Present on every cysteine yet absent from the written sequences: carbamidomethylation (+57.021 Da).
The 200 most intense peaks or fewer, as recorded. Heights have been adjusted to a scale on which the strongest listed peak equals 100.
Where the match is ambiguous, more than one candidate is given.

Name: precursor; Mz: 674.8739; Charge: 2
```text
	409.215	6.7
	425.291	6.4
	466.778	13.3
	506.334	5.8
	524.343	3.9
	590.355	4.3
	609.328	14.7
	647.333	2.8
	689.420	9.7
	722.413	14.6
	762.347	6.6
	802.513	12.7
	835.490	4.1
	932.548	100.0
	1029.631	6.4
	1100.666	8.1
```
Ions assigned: 409.215 (y3) | 609.328 (y5) | 722.413 (y6) | 835.490 (y7) | 932.548 (y8) | 466.778 (y8 2+) | 524.343 (PLITV internal)
Assignment: ESSIPLITVFDK
Posterior probability: 0.90
Alternative assignments: none found
PTMs: none
Elemental formula: C62H101N13O20
Error: +3.5 ppm
Matched intensity: 71%
Backbone bonds with an ion: 5 of 11
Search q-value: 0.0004
Order not shown by the fragments: E1-I4, T8-V9, F10-K12
Likely interfering peptide: TFANLLVSSGVIK [z=2] - 590.355 (y6) | 689.420 (y7) | 802.513 (y8) | 1029.631 (y10) | 1100.666 (y11)

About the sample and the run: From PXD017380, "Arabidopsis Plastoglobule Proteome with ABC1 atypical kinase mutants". Organism(s): Arabidopsis thaliana. Cleaved with trypsin. Mass spectrometer: Q Exactive.